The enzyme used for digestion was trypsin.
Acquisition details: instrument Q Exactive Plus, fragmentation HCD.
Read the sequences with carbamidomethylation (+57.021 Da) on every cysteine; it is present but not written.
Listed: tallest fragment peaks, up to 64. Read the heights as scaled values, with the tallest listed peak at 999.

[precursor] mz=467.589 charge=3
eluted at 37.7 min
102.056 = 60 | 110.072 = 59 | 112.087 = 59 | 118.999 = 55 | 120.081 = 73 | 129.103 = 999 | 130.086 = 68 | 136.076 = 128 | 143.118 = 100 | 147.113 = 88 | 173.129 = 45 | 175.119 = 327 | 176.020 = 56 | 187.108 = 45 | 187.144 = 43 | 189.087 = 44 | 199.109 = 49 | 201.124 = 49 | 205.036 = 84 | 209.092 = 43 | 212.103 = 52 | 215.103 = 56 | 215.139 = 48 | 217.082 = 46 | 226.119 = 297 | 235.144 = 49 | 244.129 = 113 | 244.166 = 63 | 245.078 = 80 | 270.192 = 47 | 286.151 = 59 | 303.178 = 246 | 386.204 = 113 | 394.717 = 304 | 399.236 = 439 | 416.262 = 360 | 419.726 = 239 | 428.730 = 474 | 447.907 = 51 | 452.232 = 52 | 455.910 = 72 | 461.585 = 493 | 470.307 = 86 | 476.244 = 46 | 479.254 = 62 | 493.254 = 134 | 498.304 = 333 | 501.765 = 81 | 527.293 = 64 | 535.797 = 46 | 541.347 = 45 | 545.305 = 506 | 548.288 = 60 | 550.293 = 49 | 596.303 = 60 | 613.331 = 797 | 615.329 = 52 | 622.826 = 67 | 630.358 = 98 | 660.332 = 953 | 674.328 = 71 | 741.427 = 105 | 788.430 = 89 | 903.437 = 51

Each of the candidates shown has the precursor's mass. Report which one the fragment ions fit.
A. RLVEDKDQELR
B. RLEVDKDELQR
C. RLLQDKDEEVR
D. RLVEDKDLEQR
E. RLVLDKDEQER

Option B: RLEVDKDELQR. Matches (b and y ions) = 13 for A, 17 for B, 3 for C, 14 for D and 3 for E.

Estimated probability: 99%
Identified fragments: imm(E) at 102.056 | imm(R-NH3) at 112.087 | y1 at 175.119 | int VD-CO at 187.108 | int VD at 215.103 | int DE-CO at 217.082 | int DK at 244.129 | int DE at 245.078 | b2 at 270.192 | y2-NH3 at 286.151 | y2 at 303.178 | y6-NH3^2+ at 386.204 | y6^2+ at 394.717 | b3 at 399.236 | y3 at 416.262 | b7-H2O^2+ at 419.726 | b7^2+ at 428.730 | y7^2+ at 452.232 | precursor-H2O^3+ at 461.585 | a4 at 470.307 | b8^2+ at 493.254 | b4 at 498.304 | y8^2+ at 501.765 | y4-H2O at 527.293 | y4 at 545.305 | b5-NH3 at 596.303 | b5 at 613.331 | y10^2+ at 622.826 | y5 at 660.332 | b6 at 741.427 | y6 at 788.430